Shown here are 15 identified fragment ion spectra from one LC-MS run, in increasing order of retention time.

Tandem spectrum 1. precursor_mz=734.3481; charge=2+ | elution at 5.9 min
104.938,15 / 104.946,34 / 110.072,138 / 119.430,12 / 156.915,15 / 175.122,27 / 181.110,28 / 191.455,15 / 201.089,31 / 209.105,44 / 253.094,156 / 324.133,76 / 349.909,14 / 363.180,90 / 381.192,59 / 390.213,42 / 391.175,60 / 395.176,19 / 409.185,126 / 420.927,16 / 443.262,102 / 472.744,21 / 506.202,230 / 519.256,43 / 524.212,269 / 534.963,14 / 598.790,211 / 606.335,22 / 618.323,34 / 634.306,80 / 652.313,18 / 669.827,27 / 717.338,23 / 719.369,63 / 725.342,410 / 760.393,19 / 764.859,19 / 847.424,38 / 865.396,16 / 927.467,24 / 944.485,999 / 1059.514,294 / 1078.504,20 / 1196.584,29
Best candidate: EAAHDPQTVENTR
Conf.: high
Modifications: none
Mass error: +4.5 ppm
Protein match: Alcohol dehydrogenase (DEACI_1273, A0A8S0X475)
Precursor neutral mass: 1466.682 Da
Identified fragments: y8 (944.485), parent-18^2+ (725.342), y9 (1059.514), b5 (524.212), b5-18 (506.202), y10^2+ (598.790), HD internal (253.094), imm H (110.072), b4 (409.185), y11^2+ (634.306), AHD internal (324.133), y6 (719.369), b4-18 (391.175), a4 (381.192), AH internal (209.105), y4 (519.256), y3 (390.213), y7 (847.424), y5 (618.323), b2 (201.089), y10 (1196.584), AH-28 internal (181.110), y12^2+ (669.827), y1 (175.122), y8-17 (927.467), y8^2+ (472.744), b10 (1078.504)

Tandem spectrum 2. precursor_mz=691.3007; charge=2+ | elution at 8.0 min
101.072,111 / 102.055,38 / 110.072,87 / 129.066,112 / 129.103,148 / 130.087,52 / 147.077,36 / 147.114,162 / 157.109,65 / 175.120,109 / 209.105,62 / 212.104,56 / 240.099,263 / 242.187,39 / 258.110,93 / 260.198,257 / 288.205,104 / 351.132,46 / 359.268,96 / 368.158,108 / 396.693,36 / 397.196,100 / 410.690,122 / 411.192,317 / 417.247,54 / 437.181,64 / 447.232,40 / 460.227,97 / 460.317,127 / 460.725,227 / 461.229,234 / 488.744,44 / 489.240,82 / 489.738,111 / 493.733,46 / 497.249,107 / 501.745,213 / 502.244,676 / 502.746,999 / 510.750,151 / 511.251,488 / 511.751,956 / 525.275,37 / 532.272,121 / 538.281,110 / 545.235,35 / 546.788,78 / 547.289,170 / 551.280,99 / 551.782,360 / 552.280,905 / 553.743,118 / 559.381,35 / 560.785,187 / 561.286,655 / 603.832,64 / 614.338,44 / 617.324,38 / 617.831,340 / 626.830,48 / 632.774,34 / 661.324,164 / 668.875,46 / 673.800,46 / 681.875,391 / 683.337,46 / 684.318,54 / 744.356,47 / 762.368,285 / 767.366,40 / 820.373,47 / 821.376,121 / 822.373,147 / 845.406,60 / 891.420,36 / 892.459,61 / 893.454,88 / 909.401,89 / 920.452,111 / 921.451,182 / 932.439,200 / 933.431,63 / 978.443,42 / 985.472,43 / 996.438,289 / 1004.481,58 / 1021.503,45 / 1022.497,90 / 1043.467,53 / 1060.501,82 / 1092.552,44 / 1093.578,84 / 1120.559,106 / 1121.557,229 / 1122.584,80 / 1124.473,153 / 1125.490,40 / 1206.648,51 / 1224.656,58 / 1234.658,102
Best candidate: EQQSM(+15.99)TEDEIR
Conf.: fairly high
Modifications: oxidation on M5
Mass error: +3.0 ppm
Protein match: Electron transfer flavoprotein subunit alpha (DEACI_2542, A0A8S0WGG4)
Precursor neutral mass: 1380.587 Da
Identified fragments: y8 (996.438), y6 (762.368), b2-18 (240.099), y8-64 (932.439), y5 (661.324), y4 (532.272), y9-18^2+ (553.743), imm Q (101.072), y1 (175.120), b3-18 (368.158), y2 (288.205), b2 (258.110), y7 (909.401), y9-64 (1060.501), y1-18 (157.109), y7-64 (845.406), y3 (417.247), y6-18 (744.356), a1 (102.055)
Probable co-eluting peptide: RPQDEGHVTVLK [z=2] - y1 (147.114), y2 (260.198), y3 (359.268), y4 (460.317), b4 (497.249), y5 (559.381), b7 (820.373)

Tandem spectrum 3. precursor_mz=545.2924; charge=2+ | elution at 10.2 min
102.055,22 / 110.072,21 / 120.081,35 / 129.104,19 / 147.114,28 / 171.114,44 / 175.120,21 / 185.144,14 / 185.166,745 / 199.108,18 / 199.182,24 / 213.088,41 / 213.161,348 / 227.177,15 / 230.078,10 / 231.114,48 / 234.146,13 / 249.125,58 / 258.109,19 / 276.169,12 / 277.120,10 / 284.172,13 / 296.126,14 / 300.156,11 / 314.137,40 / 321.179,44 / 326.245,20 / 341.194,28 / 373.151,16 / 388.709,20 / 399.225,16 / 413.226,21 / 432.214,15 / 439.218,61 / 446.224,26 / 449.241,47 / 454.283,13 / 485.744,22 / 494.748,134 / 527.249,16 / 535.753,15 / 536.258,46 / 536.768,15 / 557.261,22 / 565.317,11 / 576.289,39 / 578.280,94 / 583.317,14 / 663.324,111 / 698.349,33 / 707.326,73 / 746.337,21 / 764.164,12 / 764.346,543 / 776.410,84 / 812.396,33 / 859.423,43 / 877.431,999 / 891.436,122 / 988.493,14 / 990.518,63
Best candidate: VILGEEQSSK
Conf.: fairly high
Modifications: none
Mass error: -1.0 ppm
Protein match: 4-hydroxy-3-methylbut-2-enyl diphosphate reductase (ispH, A0A8S0WGN4)
Precursor neutral mass: 1088.570 Da
Identified fragments: y8 (877.431), a2 (185.166), y7 (764.346), b2 (213.161), y5 (578.280), y6 (707.326), y9 (990.518), y8^2+ (439.218), y4 (449.241), LG internal (171.114), y3 (321.179), y8-18 (859.423), y1 (147.114), IL-28 internal (199.182), imm E (102.055), y7-18 (746.337), b3 (326.245), EQ internal (258.109), y1-18 (129.104), IL internal (227.177), y4-17 (432.214), y2 (234.146), LGE internal (300.156)
Probable co-eluting peptide: TPDLSYHTR [z=2] - y1 (175.120), b2 (199.108), y2 (276.169), b3 (314.137), y3 (413.226), y4 (576.289), y5 (663.324), y6 (776.410), y7 (891.436), y8 (988.493)

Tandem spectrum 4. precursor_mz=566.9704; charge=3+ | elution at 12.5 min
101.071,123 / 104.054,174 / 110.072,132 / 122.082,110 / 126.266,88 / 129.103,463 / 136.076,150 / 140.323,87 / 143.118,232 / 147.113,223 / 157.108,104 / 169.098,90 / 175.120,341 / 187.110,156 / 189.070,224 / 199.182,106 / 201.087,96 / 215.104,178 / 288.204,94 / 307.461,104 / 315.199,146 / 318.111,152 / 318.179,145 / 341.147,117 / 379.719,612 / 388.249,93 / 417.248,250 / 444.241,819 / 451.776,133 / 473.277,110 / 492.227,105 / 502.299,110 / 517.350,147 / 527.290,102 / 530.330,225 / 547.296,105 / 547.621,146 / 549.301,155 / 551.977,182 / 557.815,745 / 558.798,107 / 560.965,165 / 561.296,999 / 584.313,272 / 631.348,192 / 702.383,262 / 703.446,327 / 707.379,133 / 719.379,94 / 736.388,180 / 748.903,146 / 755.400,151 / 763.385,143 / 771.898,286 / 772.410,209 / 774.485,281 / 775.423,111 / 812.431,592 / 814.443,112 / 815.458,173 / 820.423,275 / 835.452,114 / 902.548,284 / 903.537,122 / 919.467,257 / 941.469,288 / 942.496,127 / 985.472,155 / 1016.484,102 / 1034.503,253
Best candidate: RELQGIDEERINAR
Conf.: high
Modifications: none
Mass error: +5.0 ppm
Protein match: Amidohydrolase family (DEACI_0295, A0A8S0VYG4)
Precursor neutral mass: 1697.889 Da
Identified fragments: parent-17^3+ (561.296), y7^2+ (444.241), y6^2+ (379.719), b7 (812.431), y1 (175.120), b8 (941.469), y13^2+ (771.898), b5 (584.313), parent-18^3+ (560.965), y8-17 (985.472), y5^2+ (315.199), y13-17^2+ (763.385), y12^2+ (707.379), imm Q (101.071), y4 (473.277), y1-18 (157.108), b4 (527.290)

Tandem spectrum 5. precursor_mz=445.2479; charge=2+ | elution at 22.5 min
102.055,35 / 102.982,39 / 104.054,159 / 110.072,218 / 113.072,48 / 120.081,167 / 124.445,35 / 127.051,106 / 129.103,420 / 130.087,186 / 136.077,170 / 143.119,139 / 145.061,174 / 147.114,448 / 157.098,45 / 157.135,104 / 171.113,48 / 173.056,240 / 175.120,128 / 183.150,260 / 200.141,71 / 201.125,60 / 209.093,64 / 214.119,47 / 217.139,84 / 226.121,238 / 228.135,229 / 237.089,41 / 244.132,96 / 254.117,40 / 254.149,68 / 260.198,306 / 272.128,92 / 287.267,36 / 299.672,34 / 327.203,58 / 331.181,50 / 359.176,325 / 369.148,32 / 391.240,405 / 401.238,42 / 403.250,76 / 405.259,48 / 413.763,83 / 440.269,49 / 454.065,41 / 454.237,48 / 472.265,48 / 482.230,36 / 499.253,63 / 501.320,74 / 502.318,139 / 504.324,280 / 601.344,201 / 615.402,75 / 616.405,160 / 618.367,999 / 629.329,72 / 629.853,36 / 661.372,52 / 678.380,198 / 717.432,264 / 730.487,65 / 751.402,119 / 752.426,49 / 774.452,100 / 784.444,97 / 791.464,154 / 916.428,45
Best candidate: DGVNLMIK
Conf.: high
Modifications: none
Mass error: +8.3 ppm
Precursor neutral mass: 888.481 Da
Identified fragments: y5 (618.367), y1 (147.114), y1-18 (129.103), y3 (391.240), NLM internal (359.176), y2 (260.198), y4 (504.324), y6 (717.432), b2 (173.056), NL internal (228.135), y5-17 (601.344), y1-17 (130.087), a2 (145.061), imm M (104.054), y7 (774.452), a3 (244.132), b3 (272.128), NL-28 internal (200.141), b5 (499.253), VNL internal (327.203), NLMI internal (472.265), VN internal (214.119), GV internal (157.098), b3-18 (254.117), b5-17 (482.230)

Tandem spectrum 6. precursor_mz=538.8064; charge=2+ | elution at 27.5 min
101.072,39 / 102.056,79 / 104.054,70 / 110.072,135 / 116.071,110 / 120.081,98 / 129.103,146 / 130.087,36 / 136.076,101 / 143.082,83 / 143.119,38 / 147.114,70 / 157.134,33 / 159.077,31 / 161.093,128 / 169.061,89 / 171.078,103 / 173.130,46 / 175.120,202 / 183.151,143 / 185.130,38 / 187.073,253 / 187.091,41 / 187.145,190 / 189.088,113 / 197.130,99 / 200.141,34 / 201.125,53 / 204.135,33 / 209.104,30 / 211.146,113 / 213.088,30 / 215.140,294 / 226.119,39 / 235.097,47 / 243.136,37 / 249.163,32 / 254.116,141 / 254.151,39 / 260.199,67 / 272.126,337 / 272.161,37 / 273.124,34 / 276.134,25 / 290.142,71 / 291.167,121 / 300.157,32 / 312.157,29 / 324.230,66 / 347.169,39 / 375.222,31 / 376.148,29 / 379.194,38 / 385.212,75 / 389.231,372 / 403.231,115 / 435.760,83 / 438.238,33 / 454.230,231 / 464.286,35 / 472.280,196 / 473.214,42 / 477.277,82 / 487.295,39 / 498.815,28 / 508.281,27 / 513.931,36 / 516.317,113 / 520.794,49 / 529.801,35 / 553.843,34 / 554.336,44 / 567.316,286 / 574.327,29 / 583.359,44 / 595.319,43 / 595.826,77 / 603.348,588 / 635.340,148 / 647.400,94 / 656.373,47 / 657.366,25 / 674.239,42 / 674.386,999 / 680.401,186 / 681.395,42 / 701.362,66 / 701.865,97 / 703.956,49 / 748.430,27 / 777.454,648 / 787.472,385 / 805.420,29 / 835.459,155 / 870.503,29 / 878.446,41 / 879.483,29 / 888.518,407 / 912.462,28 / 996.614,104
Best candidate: STTLASLIDR
Conf.: high
Modifications: none
Mass error: +10.1 ppm
Protein match: Twitching mobility protein (DEACI_1537, A0A8S0WP09)
Precursor neutral mass: 1075.598 Da
Identified fragments: y6 (674.386), y5 (603.348), y8 (888.518), b3-18 (272.126), y1 (175.120), a2 (161.093), y3 (403.231), y4 (516.317), b2 (189.088), b2-18 (171.078), y8-18^2+ (435.760), b4-18 (385.212), LAS-18 internal (254.151), LAS internal (272.161), parent-18^2+ (529.801), y8-18 (870.503)
Probable co-eluting peptide: ELSLYPDLK [z=2] - y1 (147.114), b2 (243.136), y2 (260.199), y3 (375.222), y4 (472.280), y5 (635.340), y6 (748.430), y7 (835.459)

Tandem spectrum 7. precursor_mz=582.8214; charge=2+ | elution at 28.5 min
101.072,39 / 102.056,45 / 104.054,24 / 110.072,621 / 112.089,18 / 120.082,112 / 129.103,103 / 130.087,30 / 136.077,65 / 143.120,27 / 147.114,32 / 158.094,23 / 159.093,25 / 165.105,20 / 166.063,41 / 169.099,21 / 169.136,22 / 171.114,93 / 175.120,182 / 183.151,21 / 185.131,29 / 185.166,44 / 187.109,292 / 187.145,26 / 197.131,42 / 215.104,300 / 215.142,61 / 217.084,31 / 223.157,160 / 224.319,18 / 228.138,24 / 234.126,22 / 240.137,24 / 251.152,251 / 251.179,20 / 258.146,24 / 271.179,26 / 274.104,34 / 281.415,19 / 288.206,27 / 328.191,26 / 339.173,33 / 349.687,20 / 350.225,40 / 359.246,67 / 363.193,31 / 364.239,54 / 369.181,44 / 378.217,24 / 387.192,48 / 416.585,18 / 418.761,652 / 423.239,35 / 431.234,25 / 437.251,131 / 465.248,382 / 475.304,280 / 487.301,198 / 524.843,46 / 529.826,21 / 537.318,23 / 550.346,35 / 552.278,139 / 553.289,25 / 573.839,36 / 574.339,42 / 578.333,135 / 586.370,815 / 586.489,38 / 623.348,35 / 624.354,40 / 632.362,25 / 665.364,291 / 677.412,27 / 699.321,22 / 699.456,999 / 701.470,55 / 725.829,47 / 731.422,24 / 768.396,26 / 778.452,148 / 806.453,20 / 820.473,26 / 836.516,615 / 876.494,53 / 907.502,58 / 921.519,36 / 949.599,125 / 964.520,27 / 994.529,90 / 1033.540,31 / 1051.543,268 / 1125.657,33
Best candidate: IGSEILEFTR
Conf.: high
Modifications: none
Mass error: +8.2 ppm
Protein match: Bifunctional protein NCOAT (DEACI_2630, A0A8S0WGM1)
Precursor neutral mass: 1163.628 Da
Identified fragments: y5 (665.364), y9 (1051.543), y1 (175.120), y6 (778.452), y4 (552.278), imm F (120.082), b2 (171.114), y8 (994.529), y7 (907.502), b4 (387.192), imm E (102.056), b4-18 (369.181), y3 (423.239), y9-18 (1033.540), a2 (143.120), b3-18 (240.137), b3 (258.146), y1-17 (158.094), imm R-17 (112.089)
Probable co-eluting peptide: DVLHIVQAIR [z=2] - b2 (215.104), y2 (288.206), b3 (328.191), y3 (359.246), b4 (465.248), y4 (487.301), b5 (578.333), y5 (586.370), y6 (699.456), y7 (836.516), b8 (876.494), y8 (949.599)

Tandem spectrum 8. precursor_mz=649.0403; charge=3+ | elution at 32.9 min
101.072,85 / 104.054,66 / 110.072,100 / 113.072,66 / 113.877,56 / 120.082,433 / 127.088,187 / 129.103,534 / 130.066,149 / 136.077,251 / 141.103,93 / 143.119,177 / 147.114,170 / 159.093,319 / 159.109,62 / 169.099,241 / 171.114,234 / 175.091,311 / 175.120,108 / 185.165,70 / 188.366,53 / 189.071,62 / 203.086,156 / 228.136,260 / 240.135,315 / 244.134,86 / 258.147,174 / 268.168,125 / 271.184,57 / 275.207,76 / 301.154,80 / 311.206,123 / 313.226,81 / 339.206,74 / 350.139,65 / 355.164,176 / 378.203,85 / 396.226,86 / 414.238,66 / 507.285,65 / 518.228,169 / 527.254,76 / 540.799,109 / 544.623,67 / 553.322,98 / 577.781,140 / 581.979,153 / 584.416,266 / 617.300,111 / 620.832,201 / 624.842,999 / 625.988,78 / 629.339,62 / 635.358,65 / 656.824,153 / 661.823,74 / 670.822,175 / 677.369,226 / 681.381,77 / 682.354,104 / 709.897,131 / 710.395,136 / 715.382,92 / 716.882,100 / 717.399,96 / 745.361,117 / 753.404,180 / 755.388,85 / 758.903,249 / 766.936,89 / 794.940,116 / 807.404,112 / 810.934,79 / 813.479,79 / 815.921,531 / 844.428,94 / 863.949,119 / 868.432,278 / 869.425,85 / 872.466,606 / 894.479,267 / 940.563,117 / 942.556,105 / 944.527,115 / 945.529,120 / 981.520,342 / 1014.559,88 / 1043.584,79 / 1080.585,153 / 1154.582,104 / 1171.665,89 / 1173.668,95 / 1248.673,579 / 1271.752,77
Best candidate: IGSVGIGLPAVLDAEHGIAR
Conf.: high
Modifications: none
Mass error: +10.2 ppm
Protein match: Glucokinase (DEACI_0420, A0A8S0WLI4)
Precursor neutral mass: 1944.099 Da
Identified fragments: y12^2+ (624.842), y12 (1248.673), y9 (981.520), b3-18 (240.135), y8 (868.432), GIG internal (228.136), b2 (171.114), y7 (753.404), a2 (143.119), b3 (258.147), y10 (1080.585), y14^2+ iso1 (710.395), y14^2+ (709.897), GLP internal (268.168), y16^2+ (794.940), y10^2+ (540.799), y1 (175.120), imm H (110.072), y5 (553.322), b5-18 (396.226), GSVG internal (301.154), y13^2+ (681.381), b4-18 (339.206), b5 (414.238)

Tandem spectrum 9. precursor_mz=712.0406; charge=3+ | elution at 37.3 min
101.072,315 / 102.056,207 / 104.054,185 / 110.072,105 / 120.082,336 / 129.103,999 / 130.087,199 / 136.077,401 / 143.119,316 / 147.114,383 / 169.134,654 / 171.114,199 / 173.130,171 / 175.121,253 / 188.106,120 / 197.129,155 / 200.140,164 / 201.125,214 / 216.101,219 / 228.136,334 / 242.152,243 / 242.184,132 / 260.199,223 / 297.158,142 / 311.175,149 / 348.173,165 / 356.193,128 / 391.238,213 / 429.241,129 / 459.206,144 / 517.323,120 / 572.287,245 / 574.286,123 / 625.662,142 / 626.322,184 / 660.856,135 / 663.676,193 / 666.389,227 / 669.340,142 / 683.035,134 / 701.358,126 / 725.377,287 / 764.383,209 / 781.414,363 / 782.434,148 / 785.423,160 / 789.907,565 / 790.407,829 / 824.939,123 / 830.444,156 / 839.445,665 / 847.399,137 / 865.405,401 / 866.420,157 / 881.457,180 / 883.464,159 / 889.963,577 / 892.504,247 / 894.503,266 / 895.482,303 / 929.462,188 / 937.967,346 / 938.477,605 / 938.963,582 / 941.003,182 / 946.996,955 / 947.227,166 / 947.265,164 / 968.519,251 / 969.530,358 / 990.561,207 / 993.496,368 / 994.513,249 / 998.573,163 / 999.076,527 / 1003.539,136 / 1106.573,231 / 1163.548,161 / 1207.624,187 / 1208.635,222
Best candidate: AGINTVEELTLKTEEDMIK
Conf.: high
Modifications: none
Mass error: +5.8 ppm
Protein match: DNA-directed RNA polymerase subunit alpha (rpoA, A0A8S0W1Z5)
Precursor neutral mass: 2133.100 Da
Identified fragments: y1-18 (129.103), y16^2+ (946.996), y13^2+ iso1 (790.407), y14^2+ (839.445), y16-17^2+ (938.477), y15^2+ (889.963), y13^2+ (789.907), y7 (865.405), y1 (147.114), y8 (993.496), b17^2+ (937.967), a2 (101.072), y12^2+ (725.377), b18^2+ (994.513), b3 (242.152), y9 (1106.573), y2 (260.199), y10 iso1 (1208.635), y3 (391.238), imm E (102.056), y1-17 (130.087), b17-17^2+ (929.462), y10 (1207.624), imm M (104.054), y15-17^2+ (881.457), y14-18^2+ (830.444), y7-18 (847.399), y17^2+ (1003.539), y11^2+ (660.856), b4 (356.193)

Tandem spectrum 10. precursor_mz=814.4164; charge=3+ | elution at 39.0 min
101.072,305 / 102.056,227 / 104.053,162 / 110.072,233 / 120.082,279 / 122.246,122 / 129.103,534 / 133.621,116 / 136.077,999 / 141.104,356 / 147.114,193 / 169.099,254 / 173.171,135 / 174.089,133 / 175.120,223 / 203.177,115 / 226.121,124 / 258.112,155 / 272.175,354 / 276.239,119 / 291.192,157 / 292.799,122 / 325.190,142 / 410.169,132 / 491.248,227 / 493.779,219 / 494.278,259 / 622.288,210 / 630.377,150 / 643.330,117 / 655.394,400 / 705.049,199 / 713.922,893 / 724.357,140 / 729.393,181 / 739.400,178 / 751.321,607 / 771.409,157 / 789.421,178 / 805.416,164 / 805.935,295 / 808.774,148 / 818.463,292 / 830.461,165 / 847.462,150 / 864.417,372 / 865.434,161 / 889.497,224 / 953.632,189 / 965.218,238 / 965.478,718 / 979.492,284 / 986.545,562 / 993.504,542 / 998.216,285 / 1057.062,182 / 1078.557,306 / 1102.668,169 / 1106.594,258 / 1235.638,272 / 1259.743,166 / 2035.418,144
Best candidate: VIQHLSEGEIEQLTLEMANMR
Conf.: fairly high
Modifications: none
Mass error: +7.5 ppm
Protein match: Flagellar motor switch protein FliG (DEACI_0269, A0A8S0Y0A7)
Precursor neutral mass: 2440.227 Da
Identified fragments: y8 (965.478), y6 (751.321), b9 (993.504), y7 (864.417), y9 (1078.557), imm Q (101.072), b11 (1235.638), b10 (1106.594), imm H (110.072), y4 (491.248), imm E (102.056), y1 (175.120), y5 (622.288), b14^2+ (789.421), imm M (104.053)

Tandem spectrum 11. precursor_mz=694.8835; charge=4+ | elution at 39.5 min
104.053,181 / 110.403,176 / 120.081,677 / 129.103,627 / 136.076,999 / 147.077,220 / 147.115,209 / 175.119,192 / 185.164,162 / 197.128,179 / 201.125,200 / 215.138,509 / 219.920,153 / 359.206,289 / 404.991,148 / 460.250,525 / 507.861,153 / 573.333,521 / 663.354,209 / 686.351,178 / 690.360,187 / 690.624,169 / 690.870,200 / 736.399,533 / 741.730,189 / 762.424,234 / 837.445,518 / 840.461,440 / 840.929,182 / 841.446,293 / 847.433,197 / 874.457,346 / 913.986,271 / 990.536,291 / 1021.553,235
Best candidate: EITDPTLKRPSAELAGFLTYLTPSR
Conf.: fairly high
Modifications: none
Mass error: +8.7 ppm
Precursor neutral mass: 2775.505 Da
Identified fragments: imm Y (136.076), imm F (120.081), y6 (736.399), y4 (460.250), y5 (573.333), y7 (837.445), a2 (215.138), y3 (359.206), b17^2+ (913.986), parent-17^4+ iso1 (690.870), y1 (175.119), parent-17^4+ (690.624)

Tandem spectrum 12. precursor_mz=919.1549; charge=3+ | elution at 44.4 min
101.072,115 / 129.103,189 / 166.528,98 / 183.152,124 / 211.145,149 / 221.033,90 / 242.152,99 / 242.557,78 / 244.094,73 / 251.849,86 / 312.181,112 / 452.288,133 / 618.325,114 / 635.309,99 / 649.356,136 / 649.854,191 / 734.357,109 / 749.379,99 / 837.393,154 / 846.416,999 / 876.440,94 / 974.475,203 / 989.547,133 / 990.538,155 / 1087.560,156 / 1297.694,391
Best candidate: AVAYETIQLPDGSLPLLQPMSEVAGR
Conf.: fairly high
Modifications: none
Mass error: +6.0 ppm
Protein match: Alanine dehydrogenase (DEACI_1162, A0A8S0W2B4)
Precursor neutral mass: 2754.443 Da
Identified fragments: y8 (846.416), y12 (1297.694), y9 (974.475), y12^2+ iso1 (649.854), y10 (1087.560), LP internal (211.145), y12^2+ (649.356), b9 (989.547), IQLP internal (452.288), LP-28 internal (183.152), imm Q (101.072), y6 (618.325), b3 (242.152), b6 (635.309), b8 (876.440)

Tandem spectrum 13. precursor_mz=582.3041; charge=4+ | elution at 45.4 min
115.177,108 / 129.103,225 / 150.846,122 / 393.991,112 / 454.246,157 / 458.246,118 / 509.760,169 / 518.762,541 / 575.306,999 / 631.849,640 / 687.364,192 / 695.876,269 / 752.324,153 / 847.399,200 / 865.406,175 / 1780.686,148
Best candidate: ELNHEEIAQIIESFAEAARR
Conf.: fairly high
Modifications: none
Mass error: +6.9 ppm
Protein match: NADH oxidase (DEACI_1308, A0A8S0W3M4)
Precursor neutral mass: 2325.187 Da
Identified fragments: y10^2+ (575.306), y11^2+ (631.849), y9^2+ (518.762), y12^2+ (695.876), b7-18 (847.399), y12-17^2+ (687.364), b7 (865.406), y9-18^2+ (509.760), y8^2+ (454.246), b6 (752.324)

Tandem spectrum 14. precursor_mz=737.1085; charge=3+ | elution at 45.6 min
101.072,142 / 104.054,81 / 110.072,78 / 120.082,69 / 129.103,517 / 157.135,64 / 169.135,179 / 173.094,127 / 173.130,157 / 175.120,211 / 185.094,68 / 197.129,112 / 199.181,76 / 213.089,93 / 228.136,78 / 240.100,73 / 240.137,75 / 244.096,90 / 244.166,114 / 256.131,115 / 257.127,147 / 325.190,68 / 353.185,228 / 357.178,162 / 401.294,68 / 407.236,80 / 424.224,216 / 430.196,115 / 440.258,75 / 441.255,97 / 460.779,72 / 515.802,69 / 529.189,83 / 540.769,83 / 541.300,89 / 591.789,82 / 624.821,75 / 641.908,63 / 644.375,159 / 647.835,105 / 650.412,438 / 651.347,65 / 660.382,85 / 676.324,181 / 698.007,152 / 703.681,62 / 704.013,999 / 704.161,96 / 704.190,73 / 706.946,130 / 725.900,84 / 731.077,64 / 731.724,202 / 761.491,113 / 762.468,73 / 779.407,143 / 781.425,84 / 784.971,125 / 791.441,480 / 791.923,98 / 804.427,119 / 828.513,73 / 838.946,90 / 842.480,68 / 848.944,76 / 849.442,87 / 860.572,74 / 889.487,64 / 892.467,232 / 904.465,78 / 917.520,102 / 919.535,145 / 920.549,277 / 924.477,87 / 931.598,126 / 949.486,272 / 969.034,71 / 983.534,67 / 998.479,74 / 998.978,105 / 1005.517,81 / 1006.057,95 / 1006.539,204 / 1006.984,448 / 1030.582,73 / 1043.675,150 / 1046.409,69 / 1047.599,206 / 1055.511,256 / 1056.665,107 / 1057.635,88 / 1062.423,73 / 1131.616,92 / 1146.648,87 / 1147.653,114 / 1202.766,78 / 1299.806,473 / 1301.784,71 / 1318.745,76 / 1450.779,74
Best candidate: QQLALDQLPGTLAVLLKYPK
Conf.: high
Modifications: none
Mass error: +7.0 ppm
Protein match: AAA ATPase central domain protein (DEACI_2569, A0A8S0W3Q4)
Precursor neutral mass: 2208.304 Da
Identified fragments: y1-18 (129.103), y12 (1299.806), y12^2+ (650.412), y17^2+ (920.549), b3-17 (353.185), b4-17 (424.224), LDQ internal (357.178), b2 (257.127), b7-18 (779.407), a1 (101.072), y13^2+ (706.946), y8 (931.598), PGT internal (256.131), y2 (244.166), y6 (761.491), y3 (407.236), y11 (1202.766), y7 (860.572), b2-17 (240.100), y14-17^2+ (762.468), b6-18 (651.347)
Probable co-eluting peptide: VPDNSDMMTAVQKFENLLR [z=3] - y1 (175.120), b2 (197.129), y5 (644.375), y6 (791.441), y7 (919.535), y8 (1047.599), b10 (1062.423), y11 (1318.745)

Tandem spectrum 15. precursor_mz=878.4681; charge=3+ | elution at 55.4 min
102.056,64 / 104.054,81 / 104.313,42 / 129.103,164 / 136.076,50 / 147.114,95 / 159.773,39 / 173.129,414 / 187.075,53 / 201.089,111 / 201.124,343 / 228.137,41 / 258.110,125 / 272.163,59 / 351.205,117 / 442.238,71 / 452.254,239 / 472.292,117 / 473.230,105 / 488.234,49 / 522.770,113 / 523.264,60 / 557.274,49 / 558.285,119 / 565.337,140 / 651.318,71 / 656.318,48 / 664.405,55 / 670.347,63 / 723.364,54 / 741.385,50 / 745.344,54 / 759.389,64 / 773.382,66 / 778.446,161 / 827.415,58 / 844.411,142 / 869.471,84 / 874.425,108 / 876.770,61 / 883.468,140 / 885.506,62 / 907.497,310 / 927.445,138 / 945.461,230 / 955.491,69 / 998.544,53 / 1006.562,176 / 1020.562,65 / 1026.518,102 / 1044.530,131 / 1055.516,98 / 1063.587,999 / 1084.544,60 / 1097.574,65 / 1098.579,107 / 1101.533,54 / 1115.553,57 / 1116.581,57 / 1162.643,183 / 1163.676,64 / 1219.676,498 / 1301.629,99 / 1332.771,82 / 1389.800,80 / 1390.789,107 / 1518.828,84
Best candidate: TVASTDLADAVAEGLGVGVENVLTGFK
Conf.: high
Modifications: none
Mass error: +8.7 ppm
Protein match: Phosphoglucomutase (DEACI_2489, A0A8S0X5N7)
Precursor neutral mass: 2632.382 Da
Identified fragments: y10 (1063.587), y12 (1219.676), a2 (173.129), b2 (201.124), y8 (907.497), y4 (452.254), b10 (945.461), y11 (1162.643), y9 (1006.562), y1-18 (129.103), y7 (778.446), y5 (565.337), b10-18 (927.445), b11 (1044.530), ADA internal (258.110), y3 (351.205), AE internal (201.089), b9 (874.425), b11-18 (1026.518), b14 (1301.629), y1 (147.114), y15 (1518.828), y13 (1332.771), y14 (1389.800), b5-18 (442.238), b8 (759.389), imm E (102.056), b7-18 (670.347), b3 (272.163), b12 (1115.553), y6 (664.405), b8-18 (741.385), GLG internal (228.137)

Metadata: Organism(s): Acididesulfobacillus acetoxydans. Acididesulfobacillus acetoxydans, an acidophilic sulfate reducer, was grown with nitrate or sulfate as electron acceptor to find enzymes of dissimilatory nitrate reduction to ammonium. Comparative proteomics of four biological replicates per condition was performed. Enzymatic digestion was performed using trypsin. The fragmentation method was HCD, and the measurements were made on Orbitrap Exploris 480.